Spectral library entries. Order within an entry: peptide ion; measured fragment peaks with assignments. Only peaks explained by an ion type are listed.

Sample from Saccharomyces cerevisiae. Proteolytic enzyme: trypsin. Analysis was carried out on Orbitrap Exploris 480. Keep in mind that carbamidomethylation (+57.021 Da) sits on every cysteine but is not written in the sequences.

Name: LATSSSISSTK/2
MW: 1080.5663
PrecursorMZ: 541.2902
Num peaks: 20
129.1022 34 y1-H2O
130.0869 12 y1-NH3
147.1130 30 y1
157.1336 56 a2
161.0922 13 internal TS-CO
171.0757 8 internal TS-H2O
185.1282 58 b2
189.0880 9 internal TS
286.1761 7 b3
335.1934 14 y3
422.2266 24 y4
475.7448 19 y10-H2O^2
532.2848 20 precursor-H2O^2
535.3055 12 y5
622.3389 20 y6
709.3700 43 y7
796.4016 47 y8
879.4496 8 y9-H2O
897.4520 100 y9
968.4933 39 y10
P(correct): 0.99

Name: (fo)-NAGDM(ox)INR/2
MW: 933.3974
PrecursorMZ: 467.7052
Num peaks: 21
143.0451 15 b1
158.0936 8 y1-NH3
175.1189 41 y1
186.0880 12 a2
196.0721 43 b2-H2O
214.0825 25 b2
254.0778 23 b3-NH3
272.1348 13 y2-NH3
289.1618 43 y2
320.0936 11 internal GDM(ox)
368.1198 14 b4-H2O
369.1048 16 b4-NH3
386.1321 9 b4
402.2474 39 y3
458.7021 12 precursor-H2O^2
485.2823 48 y4-CH4SO
549.2820 32 y4
600.3129 39 y5-CH4SO
657.3311 100 y6-CH4SO
664.3107 27 y5
721.3272 62 y6
P(correct): 0.85

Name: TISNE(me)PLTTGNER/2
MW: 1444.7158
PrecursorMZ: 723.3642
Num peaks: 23
175.1197 3 y1
187.1441 39 a2
202.0821 10 internal SN
215.1389 15 b2
284.1615 2 b3-H2O
302.1701 2 b3
345.1399 7 internal SNE(me)
398.2037 2 b4-H2O
416.2135 3 b4
444.2308 4 y8^2
475.2265 4 y4
506.7568 5 y9-H2O^2
559.2686 7 b5
576.2775 9 y5
677.3218 12 y6
790.4079 7 y7
870.4362 4 y8-NH3
887.4582 100 y8
1030.5123 9 y9
1127.5490 2 y10-NH3
1144.5674 9 y10
1214.5629 5 y11-NH3
1231.5936 35 y11
P(correct): 0.90

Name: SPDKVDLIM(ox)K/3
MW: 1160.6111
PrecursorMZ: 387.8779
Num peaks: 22
129.1022 100 y1-H2O
130.0863 33 y1-NH3
147.1136 37 y1
157.0973 40 a2
185.0920 16 b2
230.1508 26 y2-CH4SO
255.1412 15 b5-H2O^2
294.1482 45 y2
358.8666 66 y9^3
407.2327 32 y3
431.7580 16 y7^2
457.2701 11 y8-CH4SO^2
489.2716 24 y8^2
505.7985 21 y9-CH4SO^2
527.2736 11 b5
537.8005 11 y9^2
555.2795 17 internal PDKVD
571.3435 11 y5-CH4SO
635.3508 20 y5
668.3652 18 internal PDKVDL
670.4191 26 y6-CH4SO
734.4068 26 y6
P(correct): 0.99